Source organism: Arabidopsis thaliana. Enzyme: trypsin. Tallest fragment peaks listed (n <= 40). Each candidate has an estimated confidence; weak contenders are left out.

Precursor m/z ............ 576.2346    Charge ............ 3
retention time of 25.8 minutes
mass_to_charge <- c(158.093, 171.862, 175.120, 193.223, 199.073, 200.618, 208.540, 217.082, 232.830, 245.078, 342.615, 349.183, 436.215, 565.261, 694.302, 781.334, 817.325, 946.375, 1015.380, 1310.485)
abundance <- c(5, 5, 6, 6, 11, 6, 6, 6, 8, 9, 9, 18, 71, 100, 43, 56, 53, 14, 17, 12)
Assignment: KEAEDEDESEESSSR, very strong, 99%
Mods: none
Formula: C65H103N19O36
Mass error: +0.4 ppm
Intensity explained: 89%
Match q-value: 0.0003
Observed mass: 1725.682 Da
Stretches of unproven order: K1-D7
Fragment matches:
158.093	y1-NH3
175.120	y1
199.073	internal ES-H2O
217.082	internal ES
245.078	internal ED
349.183	y3
436.215	y4
565.261	y5
694.302	y6
781.334	y7
817.325	b7
946.375	b8
1015.380	b9-H2O